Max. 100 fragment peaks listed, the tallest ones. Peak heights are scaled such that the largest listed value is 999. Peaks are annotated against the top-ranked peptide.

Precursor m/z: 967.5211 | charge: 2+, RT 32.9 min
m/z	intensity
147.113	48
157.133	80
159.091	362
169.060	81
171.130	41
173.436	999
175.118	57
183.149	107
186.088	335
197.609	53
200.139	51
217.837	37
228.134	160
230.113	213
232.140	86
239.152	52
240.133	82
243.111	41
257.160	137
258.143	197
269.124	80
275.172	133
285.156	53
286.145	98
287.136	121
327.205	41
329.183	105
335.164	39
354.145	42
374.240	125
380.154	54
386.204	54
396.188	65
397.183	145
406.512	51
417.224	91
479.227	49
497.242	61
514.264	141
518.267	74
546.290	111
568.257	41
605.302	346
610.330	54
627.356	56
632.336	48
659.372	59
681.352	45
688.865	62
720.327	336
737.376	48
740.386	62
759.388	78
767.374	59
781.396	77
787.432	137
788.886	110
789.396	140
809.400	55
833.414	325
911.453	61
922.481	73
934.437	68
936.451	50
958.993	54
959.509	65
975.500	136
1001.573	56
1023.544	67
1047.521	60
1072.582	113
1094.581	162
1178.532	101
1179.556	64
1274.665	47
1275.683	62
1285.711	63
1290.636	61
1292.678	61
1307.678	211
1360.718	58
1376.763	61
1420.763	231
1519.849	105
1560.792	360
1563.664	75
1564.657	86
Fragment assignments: no assignments
Candidates, best first: no confident match
Observed mass: 1933.028 Da

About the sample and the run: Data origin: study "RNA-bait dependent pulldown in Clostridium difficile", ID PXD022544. This sample is of Clostridioides difficile 630 origin. RNA-binding proteins of Clostridium difficile strain 630 were captured from cell lysate with biotinylated bait RNAs on streptavidin beads and identified by mass spectrometry. Recorded for this sample: strain: 630; material: cell lysate; extract: RNA-bait pull-down eluate (streptavidin beads). The proteins underwent trypsin digestion. The instrument in this experiment was Orbitrap Fusion; ions were fragmented by HCD.